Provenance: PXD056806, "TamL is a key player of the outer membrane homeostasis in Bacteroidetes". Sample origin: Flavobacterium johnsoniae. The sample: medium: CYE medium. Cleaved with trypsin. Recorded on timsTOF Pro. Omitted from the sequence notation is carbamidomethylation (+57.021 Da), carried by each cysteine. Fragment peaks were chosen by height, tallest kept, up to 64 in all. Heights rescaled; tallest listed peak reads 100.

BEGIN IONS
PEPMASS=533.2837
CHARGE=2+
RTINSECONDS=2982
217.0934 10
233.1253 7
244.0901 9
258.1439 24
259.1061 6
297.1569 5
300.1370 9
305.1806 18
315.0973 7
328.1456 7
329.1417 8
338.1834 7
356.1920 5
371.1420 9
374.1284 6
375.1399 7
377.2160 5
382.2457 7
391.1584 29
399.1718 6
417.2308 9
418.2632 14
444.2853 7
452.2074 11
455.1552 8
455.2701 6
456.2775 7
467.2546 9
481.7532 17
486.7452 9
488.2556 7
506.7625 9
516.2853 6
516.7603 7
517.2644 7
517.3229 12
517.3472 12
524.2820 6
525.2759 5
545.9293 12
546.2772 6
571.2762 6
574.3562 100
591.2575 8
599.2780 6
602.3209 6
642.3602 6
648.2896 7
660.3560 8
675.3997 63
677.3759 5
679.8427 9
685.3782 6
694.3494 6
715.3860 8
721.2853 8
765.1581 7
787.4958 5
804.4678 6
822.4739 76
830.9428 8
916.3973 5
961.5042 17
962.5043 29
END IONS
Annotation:
mz,ion
305.1806,y3
418.2632,y4
517.3229,y5
574.3562,y6
675.3997,y7
822.4739,y8
244.0901,b2
391.1584,b3
648.2896,b6
804.4678,y8-H2O
467.2546,y9-H2O 2+
374.1284,b3-NH3
524.2820,prec-H2O 2+
258.1439,internal TGV
Peptide call: NEFTGVLTGK
Probability correct: 0.99
Modifications: none; Chemical formula: C47H76N12O16; Precursor mass error: +2.5 ppm; Cleavages seen: 6 of 9; Neutral mass: 1064.553 Da; Order not shown by the fragments: N1-E2, T8-K10